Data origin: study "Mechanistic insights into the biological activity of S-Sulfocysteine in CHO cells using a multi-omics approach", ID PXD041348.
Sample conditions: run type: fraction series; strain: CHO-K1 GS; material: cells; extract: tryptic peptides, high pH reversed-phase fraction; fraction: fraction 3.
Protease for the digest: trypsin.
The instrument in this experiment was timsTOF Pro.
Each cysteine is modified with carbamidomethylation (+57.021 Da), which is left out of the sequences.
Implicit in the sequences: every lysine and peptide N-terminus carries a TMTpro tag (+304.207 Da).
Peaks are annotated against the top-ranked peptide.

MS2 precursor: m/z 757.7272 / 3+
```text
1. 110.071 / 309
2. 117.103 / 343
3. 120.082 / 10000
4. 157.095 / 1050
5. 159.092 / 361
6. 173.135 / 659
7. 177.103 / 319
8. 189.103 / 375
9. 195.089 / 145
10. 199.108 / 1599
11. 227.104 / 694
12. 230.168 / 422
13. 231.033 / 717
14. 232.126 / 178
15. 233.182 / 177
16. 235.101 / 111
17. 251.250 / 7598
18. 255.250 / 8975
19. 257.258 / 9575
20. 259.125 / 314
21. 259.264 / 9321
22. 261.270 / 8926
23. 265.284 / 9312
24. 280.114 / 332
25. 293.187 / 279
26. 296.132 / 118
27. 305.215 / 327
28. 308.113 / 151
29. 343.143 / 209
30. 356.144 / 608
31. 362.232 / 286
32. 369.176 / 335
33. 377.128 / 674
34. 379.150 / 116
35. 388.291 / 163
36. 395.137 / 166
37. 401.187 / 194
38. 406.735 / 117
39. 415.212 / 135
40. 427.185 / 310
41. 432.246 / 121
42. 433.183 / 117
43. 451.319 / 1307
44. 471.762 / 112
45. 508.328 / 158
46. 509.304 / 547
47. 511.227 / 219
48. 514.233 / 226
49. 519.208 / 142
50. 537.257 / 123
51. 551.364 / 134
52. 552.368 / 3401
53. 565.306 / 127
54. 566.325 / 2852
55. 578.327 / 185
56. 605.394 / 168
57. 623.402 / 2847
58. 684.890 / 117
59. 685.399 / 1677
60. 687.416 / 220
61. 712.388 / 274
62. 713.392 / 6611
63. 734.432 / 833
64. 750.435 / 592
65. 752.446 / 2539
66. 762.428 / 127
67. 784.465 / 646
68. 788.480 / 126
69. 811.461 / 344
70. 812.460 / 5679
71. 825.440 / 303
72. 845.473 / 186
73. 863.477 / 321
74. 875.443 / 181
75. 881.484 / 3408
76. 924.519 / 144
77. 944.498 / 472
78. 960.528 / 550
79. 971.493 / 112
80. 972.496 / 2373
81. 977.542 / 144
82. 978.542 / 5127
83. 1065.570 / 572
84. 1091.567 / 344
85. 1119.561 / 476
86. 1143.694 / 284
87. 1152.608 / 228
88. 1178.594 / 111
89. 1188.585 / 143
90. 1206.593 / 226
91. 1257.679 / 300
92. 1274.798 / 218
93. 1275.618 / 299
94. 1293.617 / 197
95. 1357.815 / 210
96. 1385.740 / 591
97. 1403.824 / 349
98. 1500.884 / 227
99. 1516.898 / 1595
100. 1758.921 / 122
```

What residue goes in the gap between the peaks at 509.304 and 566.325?
The gap amounts to 57.021; the matching residue is glycine (G) at residue mass 57.021.

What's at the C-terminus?
Lysine, symbol K.

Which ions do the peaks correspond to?
| m/z | ion |
|---|---|
| 451.319 | y1 +K |
| 552.368 | y2 +T |
| 623.402 | y3 +A |
| 752.446 | y4 +E |
| 881.484 | y5 +E |
| 978.542 | y6 +P |
| 1065.570 | y7 +S |
| 1152.608 | y8 +S |
| 362.232 | b1 +G |
| 509.304 | b2 +F |
| 566.325 | b3 +G |
| 713.392 | b4 +F |
| 812.460 | b5 +V |
| 972.496 | b6 +C |
| 1119.561 | b7 +F |
| 1206.593 | b8 +S |
| 1293.617 | b9 +S |
| 605.394 | y3-H2O |
| 734.432 | y4-H2O |
| 863.477 | y5-H2O |
| 432.246 | y5-H2O^2+ |
| 960.528 | y6-H2O |
| 1188.585 | b8-H2O |
| 1275.618 | b9-H2O |
| 685.399 | a4 |
| 784.465 | a5 |
| 944.498 | a6 |
| 1091.567 | a7 |
| 1178.594 | a8 |
| 356.144 | internal-PEE |
| 377.128 | internal-CFS-H2O |
| 395.137 | internal-CFS |
| 427.185 | internal-PEEA |
| 120.082 | immonium F |
| 305.215 | cleaved tag |

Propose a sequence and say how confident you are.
{"GFGFVCFSSPEEATK": "99%"}

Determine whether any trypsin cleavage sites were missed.
The peptide contains none.

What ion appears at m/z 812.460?
Assignment for m/z 812.460: b5, i.e. the first 5 residues (GFGFV), charge 1+.

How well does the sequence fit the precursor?
Compared with the calculated m/z (757.7252), the error amounts to +2.6 ppm.

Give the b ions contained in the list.
b1, b2, b3, b4, b5, b6, b7, b8 and b9.